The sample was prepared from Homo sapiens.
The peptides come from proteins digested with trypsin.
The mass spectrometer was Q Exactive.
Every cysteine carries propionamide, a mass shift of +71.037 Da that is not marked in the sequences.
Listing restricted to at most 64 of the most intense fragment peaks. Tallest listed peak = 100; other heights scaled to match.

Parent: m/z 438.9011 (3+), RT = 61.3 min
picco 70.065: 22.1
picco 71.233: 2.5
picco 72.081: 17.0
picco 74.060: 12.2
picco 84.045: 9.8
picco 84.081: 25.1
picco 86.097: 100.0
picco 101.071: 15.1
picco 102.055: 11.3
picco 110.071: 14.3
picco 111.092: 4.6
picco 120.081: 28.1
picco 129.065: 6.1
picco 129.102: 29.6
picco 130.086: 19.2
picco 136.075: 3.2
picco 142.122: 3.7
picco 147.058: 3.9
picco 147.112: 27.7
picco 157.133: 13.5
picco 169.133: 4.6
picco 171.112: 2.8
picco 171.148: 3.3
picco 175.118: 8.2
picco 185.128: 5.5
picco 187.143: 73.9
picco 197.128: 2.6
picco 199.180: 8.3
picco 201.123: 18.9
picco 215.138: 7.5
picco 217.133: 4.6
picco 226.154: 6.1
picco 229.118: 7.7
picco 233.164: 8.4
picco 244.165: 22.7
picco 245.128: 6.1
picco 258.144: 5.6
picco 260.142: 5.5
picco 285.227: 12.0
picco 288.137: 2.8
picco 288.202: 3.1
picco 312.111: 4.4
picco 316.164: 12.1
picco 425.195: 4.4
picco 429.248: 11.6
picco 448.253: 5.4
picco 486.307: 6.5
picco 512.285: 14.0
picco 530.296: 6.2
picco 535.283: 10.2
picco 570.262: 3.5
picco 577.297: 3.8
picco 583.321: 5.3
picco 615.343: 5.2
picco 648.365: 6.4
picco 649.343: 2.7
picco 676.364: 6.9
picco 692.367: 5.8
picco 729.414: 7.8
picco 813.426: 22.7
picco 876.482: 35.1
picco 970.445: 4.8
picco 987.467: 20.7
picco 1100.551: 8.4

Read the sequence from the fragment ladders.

Precursor (3+) at m/z 438.9011: neutral mass 1313.681 Da.

y-ion ladder, read starting at the C-terminus, from H2O plus a proton (19.018):
y1 147.112: +128.094 = K
y2 244.165: +97.053 = P
y4 448.253: +204.088 = possibly F + G
y5 577.297: +129.044 = E
y6 676.364: +99.067 = V
y7 813.426: +137.062 = H
y8 987.467: +174.041 = C(+71.04)
y9 1100.551: +113.084 = L/I
Taking the last y ion from MH+ leaves 214.14 = possibly L/I + T

Partial sequence: <gap 214.14>LCHVE<gap 204.088>PK. I and L are not distinguished.

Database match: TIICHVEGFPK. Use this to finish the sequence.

The gap of 214.14 is TI, calculated 214.132.
The gap of 204.088 is GF, calculated 204.090.
Total: 1313.680 Da calculated, 1313.681 Da from the precursor.

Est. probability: 99%
Ion assignments: 147.112 = y1; 74.060 = y1++; 244.165 = y2; 448.253 = y4; 577.297 = y5; 676.364 = y6; 813.426 = y7; 987.467 = y8; 1100.551 = y9; 215.138 = b2; 129.102 = y1-H2O; 130.086 = y1-NH3; 226.154 = y2-H2O; 970.445 = y8-NH3; 197.128 = b2-H2O; 187.143 = a2; 201.123 = VE-CO internal; 217.133 = FP-CO internal; 229.118 = VE internal; 245.128 = FP internal; 260.142 = IC-CO internal; 288.137 = IC internal; 312.111 = CH internal; 425.195 = ICH internal; 70.065 = Imm-P; 72.081 = Imm-V; 84.045 = Imm-E-H2O; 84.081 = Imm-K-NH3; 86.097 = Imm-L/I; 102.055 = Imm-E; 110.071 = Imm-H; 120.081 = Imm-F